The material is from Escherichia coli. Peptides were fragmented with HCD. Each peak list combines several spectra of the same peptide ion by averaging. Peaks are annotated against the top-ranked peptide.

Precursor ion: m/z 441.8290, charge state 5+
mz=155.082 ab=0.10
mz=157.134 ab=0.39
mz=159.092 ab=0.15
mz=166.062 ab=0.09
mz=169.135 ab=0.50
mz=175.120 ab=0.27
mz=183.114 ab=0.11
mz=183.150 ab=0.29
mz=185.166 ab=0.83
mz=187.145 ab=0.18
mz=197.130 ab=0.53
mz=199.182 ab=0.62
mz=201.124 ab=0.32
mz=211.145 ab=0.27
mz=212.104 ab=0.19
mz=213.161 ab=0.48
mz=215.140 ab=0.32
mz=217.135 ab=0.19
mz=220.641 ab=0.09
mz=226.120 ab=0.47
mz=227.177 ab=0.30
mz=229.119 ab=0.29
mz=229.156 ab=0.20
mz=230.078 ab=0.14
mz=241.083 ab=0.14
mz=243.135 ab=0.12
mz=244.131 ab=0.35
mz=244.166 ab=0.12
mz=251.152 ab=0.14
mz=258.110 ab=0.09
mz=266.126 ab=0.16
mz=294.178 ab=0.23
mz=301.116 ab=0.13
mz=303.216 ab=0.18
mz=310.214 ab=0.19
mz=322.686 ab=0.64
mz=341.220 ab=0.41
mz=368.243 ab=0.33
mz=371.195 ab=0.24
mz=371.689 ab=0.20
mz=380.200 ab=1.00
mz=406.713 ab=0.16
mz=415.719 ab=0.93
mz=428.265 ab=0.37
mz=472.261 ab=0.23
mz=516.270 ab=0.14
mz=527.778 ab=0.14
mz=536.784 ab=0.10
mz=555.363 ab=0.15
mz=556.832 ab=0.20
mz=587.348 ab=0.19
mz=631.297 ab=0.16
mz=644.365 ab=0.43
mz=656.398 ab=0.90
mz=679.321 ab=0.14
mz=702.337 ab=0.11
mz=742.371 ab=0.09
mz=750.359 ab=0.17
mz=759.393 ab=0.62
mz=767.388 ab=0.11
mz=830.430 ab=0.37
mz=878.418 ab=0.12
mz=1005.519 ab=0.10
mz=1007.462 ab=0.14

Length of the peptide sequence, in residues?
Length: 20 residues.

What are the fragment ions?
* 380.200 = y6^2+
* 415.719 = y7^2+
* 322.686 = y5^2+
* 759.393 = y6
* 644.365 = y5
* 830.430 = y7
* 371.195 = b4
* 472.261 = y8^2+
* 294.178 = y4^2+
* 371.689 = y6-NH3^2+
* 587.348 = y4
* 303.216 = y2
* 527.778 = y9-H2O^2+
* 301.116 = int DNA
* 536.784 = y9^2+
* 1005.519 = b10
* 220.641 = y3^2+
* 742.371 = y6-NH3

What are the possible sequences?
AAIDNAIHQAQELAN[Deamidated]GFHRK, firm

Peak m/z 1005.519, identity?
Peak at m/z 1005.519, assigned b10: the first 10 residues (AAIDNAIHQA), charge 1+.

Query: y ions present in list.
y2, y3, y4, y5, y6, y7, y8 and y9.

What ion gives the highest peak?
At m/z 380.200: y6^2+, corresponding to the last 6 residues (NGFHRK), charge 2+.

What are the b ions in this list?
b4 and b10.